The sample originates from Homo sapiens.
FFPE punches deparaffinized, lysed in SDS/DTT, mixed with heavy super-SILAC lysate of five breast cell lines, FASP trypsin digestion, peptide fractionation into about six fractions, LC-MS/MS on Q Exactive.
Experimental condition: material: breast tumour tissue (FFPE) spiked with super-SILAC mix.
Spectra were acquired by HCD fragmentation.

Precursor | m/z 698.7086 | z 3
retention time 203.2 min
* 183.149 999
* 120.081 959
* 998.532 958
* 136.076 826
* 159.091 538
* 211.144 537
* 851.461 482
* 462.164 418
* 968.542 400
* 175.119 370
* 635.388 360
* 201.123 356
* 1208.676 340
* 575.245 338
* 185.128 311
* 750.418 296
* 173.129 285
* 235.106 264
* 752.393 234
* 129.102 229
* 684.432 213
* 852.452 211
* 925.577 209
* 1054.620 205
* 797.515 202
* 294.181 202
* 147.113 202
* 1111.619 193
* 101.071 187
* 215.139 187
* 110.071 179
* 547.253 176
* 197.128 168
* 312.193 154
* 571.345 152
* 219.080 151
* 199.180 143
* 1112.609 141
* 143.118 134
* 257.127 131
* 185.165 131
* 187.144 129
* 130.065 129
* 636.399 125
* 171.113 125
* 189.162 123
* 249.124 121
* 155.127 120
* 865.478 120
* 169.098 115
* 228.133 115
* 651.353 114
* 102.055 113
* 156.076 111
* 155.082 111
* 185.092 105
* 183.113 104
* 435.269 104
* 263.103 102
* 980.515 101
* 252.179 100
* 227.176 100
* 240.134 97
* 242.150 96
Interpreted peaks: y1 = 175.12, y3 = 435.27, y5 = 635.39, y6 = 750.42, y7 = 851.46, y8 = 998.53, y9 = 1111.62, y10 = 1208.68, b2 = 219.08, b4 = 462.16, b5 = 575.25, y8-H2O = 980.52, y15-H2O++ = 865.48, b2-CH4SO = 155.08, a5 = 547.25, internal PLT-H2O = 294.18, internal PLT = 312.19, Imm-Q = 101.07, Imm-F = 120.08
Leading candidate: M[Oxidation]AQDIPLTPIFTDTVIFR, high, 99%
PTMs: oxidation on M1
Calculated monoisotopic mass: 2093.0867 Da
Precursor mass error: +8.2 ppm
Explained intensity: 38%
Bond coverage: 11 of 17
Protein: Protein-arginine deiminase type-2 (PADI2, Q9Y2J8)
Protein's organism: Homo sapiens
Observed mass: 2093.104 Da
Residues whose order the peaks leave open: M1-A2, Q3-D4, P6-T8, T14-V15, I16-F17